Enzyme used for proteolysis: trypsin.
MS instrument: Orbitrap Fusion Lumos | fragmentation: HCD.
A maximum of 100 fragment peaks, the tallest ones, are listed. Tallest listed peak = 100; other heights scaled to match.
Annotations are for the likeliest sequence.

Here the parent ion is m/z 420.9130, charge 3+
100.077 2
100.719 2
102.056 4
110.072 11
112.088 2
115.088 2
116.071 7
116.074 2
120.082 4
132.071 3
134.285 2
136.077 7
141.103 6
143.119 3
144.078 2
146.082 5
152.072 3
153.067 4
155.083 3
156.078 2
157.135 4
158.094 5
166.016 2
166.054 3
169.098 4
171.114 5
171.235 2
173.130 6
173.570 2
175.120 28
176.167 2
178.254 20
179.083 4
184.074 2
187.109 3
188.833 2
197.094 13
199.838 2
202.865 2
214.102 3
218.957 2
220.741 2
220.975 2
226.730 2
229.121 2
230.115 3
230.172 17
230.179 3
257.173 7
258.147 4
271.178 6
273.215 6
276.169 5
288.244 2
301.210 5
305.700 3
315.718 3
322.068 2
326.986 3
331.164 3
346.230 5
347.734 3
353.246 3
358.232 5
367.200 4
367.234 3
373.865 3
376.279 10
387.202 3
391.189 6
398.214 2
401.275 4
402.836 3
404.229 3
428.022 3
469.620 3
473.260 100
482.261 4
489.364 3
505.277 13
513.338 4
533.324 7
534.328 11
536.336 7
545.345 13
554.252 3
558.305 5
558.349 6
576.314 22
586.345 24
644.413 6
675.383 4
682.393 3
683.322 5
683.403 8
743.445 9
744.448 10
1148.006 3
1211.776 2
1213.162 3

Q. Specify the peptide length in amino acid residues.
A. 10 residues in total.

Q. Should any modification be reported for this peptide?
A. Yes. Present: a TMT 6/10/11-plex tag on the N-terminus.

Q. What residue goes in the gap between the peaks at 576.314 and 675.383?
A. Subtraction gives 99.069, which matches the residue mass of valine (V) (99.068).

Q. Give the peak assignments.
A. 175.120 y1 | 276.169 y2 | 404.229 y3 | 505.277 y4 | 576.314 y5 | 675.383 y6 | 301.210 b1 | 358.232 b2 | 473.260 b3 | 586.345 b4 | 158.094 y1-NH3 | 387.202 y3-NH3 | 558.305 y5-H2O | 273.215 a1 | 558.349 a4 | 331.164 internal TQT | 112.088 imm(R-NH3) | 230.172 cleaved tag

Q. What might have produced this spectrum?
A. [TMT6plex]-AGDIVATQTR (almost certain, 99%)

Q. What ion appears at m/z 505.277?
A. The peak at m/z 505.277 is y4: the last 4 residues (TQTR), charge 1+.

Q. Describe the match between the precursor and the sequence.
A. Calc. m/z 420.9085, error +10.7 ppm.

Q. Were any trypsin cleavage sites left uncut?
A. No missed cleavages.